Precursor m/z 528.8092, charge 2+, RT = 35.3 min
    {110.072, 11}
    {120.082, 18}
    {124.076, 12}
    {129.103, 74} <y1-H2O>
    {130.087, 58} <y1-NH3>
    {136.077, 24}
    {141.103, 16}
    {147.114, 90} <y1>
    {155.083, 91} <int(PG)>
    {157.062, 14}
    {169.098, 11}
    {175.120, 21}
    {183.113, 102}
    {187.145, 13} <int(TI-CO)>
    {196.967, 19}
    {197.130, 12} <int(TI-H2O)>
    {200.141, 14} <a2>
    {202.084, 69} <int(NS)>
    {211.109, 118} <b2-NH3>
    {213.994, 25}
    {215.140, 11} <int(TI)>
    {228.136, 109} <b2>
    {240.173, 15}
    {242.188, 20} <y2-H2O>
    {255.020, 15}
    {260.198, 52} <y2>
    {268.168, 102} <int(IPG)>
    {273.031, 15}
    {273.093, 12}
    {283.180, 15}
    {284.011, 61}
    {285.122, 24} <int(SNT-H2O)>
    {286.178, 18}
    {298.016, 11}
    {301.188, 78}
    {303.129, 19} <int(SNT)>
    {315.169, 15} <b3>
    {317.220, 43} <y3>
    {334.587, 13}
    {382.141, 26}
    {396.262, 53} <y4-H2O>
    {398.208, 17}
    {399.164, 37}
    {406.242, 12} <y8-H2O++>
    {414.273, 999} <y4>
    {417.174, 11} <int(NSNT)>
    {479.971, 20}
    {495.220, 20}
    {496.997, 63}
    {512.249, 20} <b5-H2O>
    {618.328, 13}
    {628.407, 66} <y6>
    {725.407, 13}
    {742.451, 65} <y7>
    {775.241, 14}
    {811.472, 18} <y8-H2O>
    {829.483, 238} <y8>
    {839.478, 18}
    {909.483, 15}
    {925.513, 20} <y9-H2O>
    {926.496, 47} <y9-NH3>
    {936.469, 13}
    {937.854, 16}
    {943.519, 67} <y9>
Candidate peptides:
1) INSNTIPGLK, very high, 99%
PTMs: none; Monoisotopic mass: 1055.5975 Da; Explained intensity: 76%; Source protein: Interferon regulatory factor 2 (IRF2, P14316); Species: Homo sapiens

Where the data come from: This sample is of Homo sapiens origin. These are HCD spectra.